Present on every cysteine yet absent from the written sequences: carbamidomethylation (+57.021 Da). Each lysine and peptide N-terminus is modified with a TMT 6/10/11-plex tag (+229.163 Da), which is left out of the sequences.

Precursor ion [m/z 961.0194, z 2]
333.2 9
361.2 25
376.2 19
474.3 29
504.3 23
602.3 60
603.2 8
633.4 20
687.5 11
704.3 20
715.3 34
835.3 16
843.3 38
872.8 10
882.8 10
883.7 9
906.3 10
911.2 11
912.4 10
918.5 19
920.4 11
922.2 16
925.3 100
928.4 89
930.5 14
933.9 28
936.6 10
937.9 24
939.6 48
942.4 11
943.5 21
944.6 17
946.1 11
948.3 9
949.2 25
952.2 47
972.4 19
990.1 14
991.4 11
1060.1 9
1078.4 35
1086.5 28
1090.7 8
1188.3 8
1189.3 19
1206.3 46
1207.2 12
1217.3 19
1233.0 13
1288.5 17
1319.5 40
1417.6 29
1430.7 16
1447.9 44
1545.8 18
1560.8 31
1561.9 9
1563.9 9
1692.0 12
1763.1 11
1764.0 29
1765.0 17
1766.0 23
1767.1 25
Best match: MIQIQENMAEQK (confident)
Chemical formula: C76[13C]8H143N19[15N]2O25S2; Theoretical neutral mass: 1920.0214 Da; Error: +1.5 ppm; Share of listed intensity explained: 50%; Bond coverage: 11 of 11; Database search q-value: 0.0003; From protein: PHD finger protein 14 (PHF14, O94880); Taxon: Homo sapiens; Precursor neutral mass: 1920.024 Da; Residues whose order the peaks leave open: none
Assigned peaks:
- a1, 333.2
- b1, 361.2
- y1, 376.2
- b2, 474.3
- y2, 504.3
- b3, 602.3
- b3 iso1, 603.2
- y3, 633.4
- a4 or y4-NH3, 687.5
- y4, 704.3
- b4, 715.3
- y5, 835.3
- b5, 843.3
- y6, 949.2
- prec-H2O²⁺, 952.2
- b6, 972.4
- y7, 1078.4
- b7, 1086.5
- y8, 1206.3
- y8 iso1, 1207.2
- b9, 1288.5
- y9, 1319.5
- b10, 1417.6
- y10-NH3, 1430.7
- y10, 1447.9
- b11, 1545.8
- y11, 1560.8
- y11 iso1, 1561.9

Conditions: Source species: Homo sapiens. Recorded for this sample: run type: fraction series; material: hiPSC-derived pancreatic endocrine cells and adult pancreatic islets (mixed in TMT pool); extract: basic pH reversed-phase peptide fraction. Peptides were generated by digestion with trypsin. The spectra come from Orbitrap Fusion, and fragmentation was by CID. The fragment scans are low resolution (about ±0.5 m/z).